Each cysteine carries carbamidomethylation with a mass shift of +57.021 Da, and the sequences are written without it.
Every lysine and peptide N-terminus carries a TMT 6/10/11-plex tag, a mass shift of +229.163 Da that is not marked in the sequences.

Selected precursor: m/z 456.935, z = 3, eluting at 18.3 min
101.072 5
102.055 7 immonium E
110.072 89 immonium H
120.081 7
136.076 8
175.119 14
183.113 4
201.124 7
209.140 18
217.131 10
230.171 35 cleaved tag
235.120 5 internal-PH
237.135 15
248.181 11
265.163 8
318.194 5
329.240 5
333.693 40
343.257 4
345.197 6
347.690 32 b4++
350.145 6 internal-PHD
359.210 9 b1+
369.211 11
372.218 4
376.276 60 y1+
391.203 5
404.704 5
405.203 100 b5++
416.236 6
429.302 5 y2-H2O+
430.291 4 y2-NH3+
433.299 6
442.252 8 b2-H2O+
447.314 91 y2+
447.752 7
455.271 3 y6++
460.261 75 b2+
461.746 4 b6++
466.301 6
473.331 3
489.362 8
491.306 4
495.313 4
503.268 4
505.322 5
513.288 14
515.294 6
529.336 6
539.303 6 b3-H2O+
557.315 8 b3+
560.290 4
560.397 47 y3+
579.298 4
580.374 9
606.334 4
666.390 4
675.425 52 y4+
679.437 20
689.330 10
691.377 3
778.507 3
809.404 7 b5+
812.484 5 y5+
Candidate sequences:
- ETPHDIAK 0.99
Modified residues: only the fixed ones; Molecular formula: C55[13C]8H103N13[15N]2O18; Explained intensity: 66%; Cleavages seen: 7 of 7; Source protein: Sorbitol dehydrogenase (Sord, P27867); Location: 227-234; Organism: Rattus norvegicus; Order not fixed by the main ion series: none

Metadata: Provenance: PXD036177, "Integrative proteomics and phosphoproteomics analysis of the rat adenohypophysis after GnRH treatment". Source species: Rattus norvegicus. Recorded for this sample: material: adenohypophysis; multiplexed conditions: negative control and GnRH (gonadorelin) treated. The digesting enzyme was trypsin. The instrument in this experiment was Q Exactive HF; ions were fragmented by HCD.